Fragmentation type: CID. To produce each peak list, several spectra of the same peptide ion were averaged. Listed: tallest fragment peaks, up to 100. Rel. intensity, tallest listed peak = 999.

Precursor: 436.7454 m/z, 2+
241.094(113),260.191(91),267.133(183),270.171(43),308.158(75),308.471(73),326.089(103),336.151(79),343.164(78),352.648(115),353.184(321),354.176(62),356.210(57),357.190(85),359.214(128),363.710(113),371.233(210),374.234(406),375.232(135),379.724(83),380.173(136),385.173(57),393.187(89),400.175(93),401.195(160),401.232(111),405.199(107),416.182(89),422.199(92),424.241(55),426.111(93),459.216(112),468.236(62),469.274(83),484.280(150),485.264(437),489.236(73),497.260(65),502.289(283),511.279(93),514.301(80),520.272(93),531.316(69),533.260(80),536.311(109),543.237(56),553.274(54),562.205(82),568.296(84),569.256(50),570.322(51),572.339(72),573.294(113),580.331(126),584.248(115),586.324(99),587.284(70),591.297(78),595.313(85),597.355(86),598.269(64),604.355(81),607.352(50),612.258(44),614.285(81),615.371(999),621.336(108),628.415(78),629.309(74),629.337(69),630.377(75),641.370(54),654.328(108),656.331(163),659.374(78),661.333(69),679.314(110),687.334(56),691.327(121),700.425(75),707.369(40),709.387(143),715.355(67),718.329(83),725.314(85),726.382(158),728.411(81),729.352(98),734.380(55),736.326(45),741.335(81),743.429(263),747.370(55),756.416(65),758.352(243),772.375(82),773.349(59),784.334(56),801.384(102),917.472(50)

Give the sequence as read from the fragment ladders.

The precursor at m/z 436.7454 with charge 2+ has a neutral mass of 871.476 Da.

From a start of water plus a proton (19.018), the y ions read from the C-terminal end:
y2 260.191: +241.173 = tentatively K + L/I, order unknown
y3 374.234: +114.043 = N
y4 502.289: +128.055 = Q
y5 615.371: +113.082 = L/I
y6 743.429: +128.058 = Q
Last y ion to whole peptide (MH+): 129.05 = E

Sequence with mass gaps: EQLQN<gap 241.173>. I and L are not distinguished.

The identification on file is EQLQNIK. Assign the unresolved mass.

241.173 = IK (calculated 241.179)
Total: 871.476 Da calculated, 871.476 Da from the precursor.

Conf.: 99%
Peak labels: y(5) = 615.371 | y(4)-NH3 = 485.264 | y(3) = 374.234 | y(4) = 502.289 | y(6) = 743.429 | y(4)-H2O = 484.280 | y(3) isotope = 375.232 | y(2) = 260.191 | internal-LQNI = 469.274